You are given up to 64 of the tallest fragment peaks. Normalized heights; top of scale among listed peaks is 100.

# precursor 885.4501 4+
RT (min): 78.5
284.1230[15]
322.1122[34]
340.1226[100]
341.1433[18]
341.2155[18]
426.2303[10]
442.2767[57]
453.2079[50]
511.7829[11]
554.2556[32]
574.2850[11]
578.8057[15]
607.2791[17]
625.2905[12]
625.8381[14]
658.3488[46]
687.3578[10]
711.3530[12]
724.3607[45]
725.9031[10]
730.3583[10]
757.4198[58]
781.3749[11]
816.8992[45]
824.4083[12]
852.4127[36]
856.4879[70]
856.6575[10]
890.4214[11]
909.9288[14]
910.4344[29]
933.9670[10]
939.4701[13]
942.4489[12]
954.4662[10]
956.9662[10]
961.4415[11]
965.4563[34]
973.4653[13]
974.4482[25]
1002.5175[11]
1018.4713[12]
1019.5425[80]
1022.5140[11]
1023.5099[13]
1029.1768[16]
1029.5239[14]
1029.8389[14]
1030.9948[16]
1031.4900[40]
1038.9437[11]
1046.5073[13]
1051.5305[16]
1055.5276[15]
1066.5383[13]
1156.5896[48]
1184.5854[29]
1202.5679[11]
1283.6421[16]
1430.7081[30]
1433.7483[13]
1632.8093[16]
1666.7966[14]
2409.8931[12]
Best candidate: DSHLTAVGKLLDNLNQDAPDTYHYVVSEPLGR with an M+1 precursor
Est. probability: 85%
Molecular formula: C155H241N43O52 | Protein's organism: Homo sapiens | Order not shown by the fragments: D1-H3, K9-L10, L11-D12, N13-L14, N15-Q16, P19-Y22, S27-E28, P29-R32
Marked peaks:
284.1230[15] "DAP internal"
322.1122[34] "b3-H2O"
340.1226[100] "b3"
341.1433[18] "unknown"
341.2155[18] "unknown"
426.2303[10] "unknown"
442.2767[57] "y4"
453.2079[50] "b4"
511.7829[11] "b10^2"
554.2556[32] "b5"
574.2850[11] "unknown"
578.8057[15] "y10^2"
607.2791[17] "b6-H2O"
625.2905[12] "b6"
625.8381[14] "b12^2"
658.3488[46] "y6"
687.3578[10] "unknown"
711.3530[12] "unknown"
724.3607[45] "b7"
725.9031[10] "unknown"
730.3583[10] "unknown"
757.4198[58] "y7"
781.3749[11] "b8"
816.8992[45] "y14^2"
824.4083[12] "unknown"
852.4127[36] "y15^2"
856.4879[70] "y8"
856.6575[10] "unknown"
890.4214[11] "unknown"
909.9288[14] "y16^2"
910.4344[29] "y16^2 M+1"
933.9670[10] "unknown"
939.4701[13] "unknown"
942.4489[12] "unknown"
954.4662[10] "unknown"
956.9662[10] "unknown"
961.4415[11] "unknown"
965.4563[34] "y17-NH3^2"
973.4653[13] "unknown"
974.4482[25] "unknown"
1002.5175[11] "y9-NH3"
1018.4713[12] "unknown"
1019.5425[80] "y9"
1022.5140[11] "unknown"
1023.5099[13] "unknown"
1029.1768[16] "y28^3"
1029.5239[14] "unknown"
1029.8389[14] "unknown"
1030.9948[16] "y18^2"
1031.4900[40] "y18^2 M+1"
1038.9437[11] "unknown"
1046.5073[13] "unknown"
1051.5305[16] "unknown"
1055.5276[15] "unknown"
1066.5383[13] "unknown"
1156.5896[48] "y10"
1184.5854[29] "unknown"
1202.5679[11] "unknown"
1283.6421[16] "unknown"
1430.7081[30] "unknown"
1433.7483[13] "unknown"
1632.8093[16] "y14"
1666.7966[14] "unknown"
2409.8931[12] "unknown"

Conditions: Taxon: Homo sapiens. Sample details: material: urine; method: MStern blot, Q Exactive, 75 min gradient, DDA. Digestion protease: trypsin. The method of fragmentation was HCD.